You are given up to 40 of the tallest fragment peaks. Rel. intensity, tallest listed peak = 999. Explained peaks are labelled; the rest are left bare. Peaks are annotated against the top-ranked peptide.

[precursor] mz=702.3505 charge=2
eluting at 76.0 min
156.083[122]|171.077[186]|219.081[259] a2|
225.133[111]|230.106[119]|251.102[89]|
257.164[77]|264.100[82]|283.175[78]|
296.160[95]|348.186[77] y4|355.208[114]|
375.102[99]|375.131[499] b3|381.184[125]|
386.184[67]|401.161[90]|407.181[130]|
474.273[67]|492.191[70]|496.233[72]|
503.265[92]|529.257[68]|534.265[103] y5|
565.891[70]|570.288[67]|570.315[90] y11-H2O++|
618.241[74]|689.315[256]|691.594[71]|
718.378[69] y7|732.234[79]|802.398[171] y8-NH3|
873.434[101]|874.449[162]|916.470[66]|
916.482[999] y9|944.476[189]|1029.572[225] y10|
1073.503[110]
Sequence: DMQLPTALWSGGK
Posterior probability: 90%
PTMs: none
Elemental formula: C62H98N16O19S
Calculated mass: 1402.6915 Da
Error: -3.6 ppm
Backbone bonds with an ion: 5 of 12
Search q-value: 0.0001
Protein match: Lysosomal acid lipase/cholesteryl ester hydrolase (Lipa, Q64194)
Location: 330-342
Species: Rattus norvegicus
Neutral mass: 1402.686 Da
Residues whose order the peaks leave open: D1-Q3, P5-T6, A7-L8, S10-K13

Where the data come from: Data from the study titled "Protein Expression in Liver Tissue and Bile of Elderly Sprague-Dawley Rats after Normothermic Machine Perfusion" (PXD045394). The sample was obtained from Rattus norvegicus. Sample details: strain: Sprague-Dawley; material: liver tissue. Enzymatic digestion was performed using trypsin. Instrument | impact II.